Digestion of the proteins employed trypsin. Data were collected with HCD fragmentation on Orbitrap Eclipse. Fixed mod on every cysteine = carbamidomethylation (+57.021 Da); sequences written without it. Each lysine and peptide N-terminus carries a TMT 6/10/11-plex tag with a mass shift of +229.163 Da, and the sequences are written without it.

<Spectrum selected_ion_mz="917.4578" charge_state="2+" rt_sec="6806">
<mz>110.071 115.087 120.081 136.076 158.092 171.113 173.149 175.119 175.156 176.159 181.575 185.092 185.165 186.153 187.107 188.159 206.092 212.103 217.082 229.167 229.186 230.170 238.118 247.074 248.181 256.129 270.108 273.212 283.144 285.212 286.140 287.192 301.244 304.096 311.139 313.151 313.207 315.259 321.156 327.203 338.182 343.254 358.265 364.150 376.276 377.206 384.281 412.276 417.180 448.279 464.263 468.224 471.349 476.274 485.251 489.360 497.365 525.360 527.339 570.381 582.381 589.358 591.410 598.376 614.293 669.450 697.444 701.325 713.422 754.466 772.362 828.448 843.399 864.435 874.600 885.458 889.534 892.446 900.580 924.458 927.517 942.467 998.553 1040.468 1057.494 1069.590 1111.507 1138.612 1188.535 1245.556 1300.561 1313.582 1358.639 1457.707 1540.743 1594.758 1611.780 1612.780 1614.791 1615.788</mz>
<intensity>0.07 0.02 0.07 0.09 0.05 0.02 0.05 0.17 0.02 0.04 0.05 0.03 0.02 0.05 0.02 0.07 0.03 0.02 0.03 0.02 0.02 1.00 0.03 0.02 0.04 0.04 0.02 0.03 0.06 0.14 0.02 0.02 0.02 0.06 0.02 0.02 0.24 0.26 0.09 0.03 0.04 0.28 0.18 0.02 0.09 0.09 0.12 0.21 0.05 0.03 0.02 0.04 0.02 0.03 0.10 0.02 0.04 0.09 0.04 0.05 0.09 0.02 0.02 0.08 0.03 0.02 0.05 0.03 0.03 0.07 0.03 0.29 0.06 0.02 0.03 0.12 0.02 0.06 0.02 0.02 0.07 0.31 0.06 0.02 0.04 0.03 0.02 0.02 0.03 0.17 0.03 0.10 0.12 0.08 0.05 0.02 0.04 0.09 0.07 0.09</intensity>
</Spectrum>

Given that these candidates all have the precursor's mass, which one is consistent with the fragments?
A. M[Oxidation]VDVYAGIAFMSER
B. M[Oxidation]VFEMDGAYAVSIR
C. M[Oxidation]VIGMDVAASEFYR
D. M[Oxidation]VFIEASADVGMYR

Pick C, M[Oxidation]VIGMDVAASEFYR.

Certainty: almost certain
Ions assigned: F immonium at 120.081 | Y immonium at 136.076 | y1-NH3 at 158.092 | y1 at 175.119 | tag ion at 230.170 | int(DVA) at 286.140 | int(GMD) at 304.096 | y2-NH3 at 321.156 | y2 at 338.182 | int(SEF) at 364.150 | b1 at 377.206 | b2-CH4SO at 412.276 | int(IGMD) at 417.180 | a2 at 448.279 | y3-NH3 at 468.224 | b2 at 476.274 | y3 at 485.251 | b3-CH4SO at 525.360 | b4-CH4SO at 582.381 | b3 at 589.358 | y4 at 614.293 | y5 at 701.325 | b5-CH4SO at 713.422 | y6 at 772.362 | b6-CH4SO at 828.448 | y7 at 843.399 | precursor-CH4SO^2 at 885.458 | b6 at 892.446 | y8-H2O at 924.458 | b7-CH4SO at 927.517 | y8 at 942.467 | b8-CH4SO at 998.553 | y9-NH3 at 1040.468 | y9 at 1057.494 | b9-CH4SO at 1069.590 | y10 at 1188.535 | y11 at 1245.556 | y12 at 1358.639 | y13 at 1457.707